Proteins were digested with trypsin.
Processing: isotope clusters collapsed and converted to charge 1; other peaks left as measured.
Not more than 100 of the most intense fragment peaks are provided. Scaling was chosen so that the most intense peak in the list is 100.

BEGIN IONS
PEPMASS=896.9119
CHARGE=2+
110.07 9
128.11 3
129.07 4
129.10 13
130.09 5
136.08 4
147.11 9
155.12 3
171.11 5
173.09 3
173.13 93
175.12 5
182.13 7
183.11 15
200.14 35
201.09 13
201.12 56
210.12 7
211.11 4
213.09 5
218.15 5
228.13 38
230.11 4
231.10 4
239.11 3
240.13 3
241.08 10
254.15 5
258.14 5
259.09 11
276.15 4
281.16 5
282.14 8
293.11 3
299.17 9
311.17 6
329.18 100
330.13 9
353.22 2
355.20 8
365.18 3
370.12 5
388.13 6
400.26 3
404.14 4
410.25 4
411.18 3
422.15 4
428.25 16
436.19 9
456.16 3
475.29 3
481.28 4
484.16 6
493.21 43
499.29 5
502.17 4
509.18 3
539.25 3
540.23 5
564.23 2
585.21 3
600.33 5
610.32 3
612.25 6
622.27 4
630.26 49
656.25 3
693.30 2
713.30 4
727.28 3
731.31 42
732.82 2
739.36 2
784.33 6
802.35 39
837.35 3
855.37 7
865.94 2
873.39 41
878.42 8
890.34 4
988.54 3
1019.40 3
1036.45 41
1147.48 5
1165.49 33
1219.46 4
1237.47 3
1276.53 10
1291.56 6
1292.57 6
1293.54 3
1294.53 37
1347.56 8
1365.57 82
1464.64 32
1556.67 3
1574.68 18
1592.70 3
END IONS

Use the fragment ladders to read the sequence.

The precursor at m/z 896.9119, charge 2+, has a neutral mass of 1791.809 Da.

y ladder as read from the C-terminus, with water plus a proton (19.018) as the base:
y1 147.11: +128.09 = K
y2 276.15: +129.04 = E
y3 436.19: +160.04 = C(+57.02)
y4 493.21: +57.02 = G
y5 630.26: +137.05 = H
y6 731.31: +101.05 = T
y7 802.35: +71.04 = A
y8 873.39: +71.04 = A
y9 1036.45: +163.06 = Y
y10 1165.49: +129.04 = E
y11 1294.53: +129.04 = E
y12 1365.57: +71.04 = A
y13 1464.64: +99.07 = V
y14 1592.70: +128.06 = Q
Subtract the last y ion from the whole peptide (MH+): 200.12 = a gap that may be L/I + S, or T + V (this step gives no order)

b series | from N-terminus | start H+ (1.007):
b2 201.12: +200.11 = a gap that may be L/I + S, or T + V (this step gives no order)
b3 329.18: +128.06 = Q
b4 428.25: +99.07 = V
b5 499.29: +71.04 = A

What the steps support is {200.11}QVAEEYAATHGC[Carbamidomethyl]EK; they leave the rest open.

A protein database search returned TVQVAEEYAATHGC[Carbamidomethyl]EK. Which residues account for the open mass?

Gap 200.11 -> TV (200.116)
Whole peptide: calculated 1791.810 Da, measured 1791.809.

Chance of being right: 99%
Peak labels: 110.07 [Imm-H] | 129.10 [y1-H2O+] | 130.09 [y1-NH3+] | 136.08 [Imm-Y] | 147.11 [y1+] | 171.11 [internal VA] | 173.09 [internal AT] | 173.13 [a2+] | 183.11 [b2-H2O+] | 200.14 [internal VQ-CO] | 201.09 [internal AE] | 201.12 [b2+] | 228.13 [internal VQ] | 231.10 [internal EE-CO] | 239.11 [internal TH] | 241.08 [internal EE-H2O] | 258.14 [y2-H2O+] | 259.09 [internal EE] | 276.15 [y2+] | 293.11 [internal EY] | 299.17 [internal QVA] | 311.17 [b3-H2O+] | 329.18 [b3+] | 330.13 [internal AEE] | 404.14 [internal EEY-H2O] | 422.15 [internal EEY] | 428.25 [b4+] | 436.19 [y3+] | 456.16 [internal THGC[Carbamidomethyl]] | 481.28 [b5-H2O+] | 484.16 [internal HGC[Carbamidomethyl]E] | 493.21 [y4+] | 499.29 [b5+] | 610.32 [b6-H2O+] | 612.25 [y5-H2O+] | 630.26 [y5+] | 713.30 [y6-H2O+] | 731.31 [y6+] | 732.82 [y13++] | 739.36 [b7-H2O+] | 784.33 [y7-H2O+] | 802.35 [y7+] | 855.37 [y8-H2O+] | 873.39 [y8+] | 1036.45 [y9+] | 1147.48 [y10-H2O+] | 1165.49 [y10+] | 1276.53 [y11-H2O+] | 1294.53 [y11+] | 1347.56 [y12-H2O+] | 1365.57 [y12+] | 1464.64 [y13+] | 1574.68 [y14-H2O+] | 1592.70 [y14+]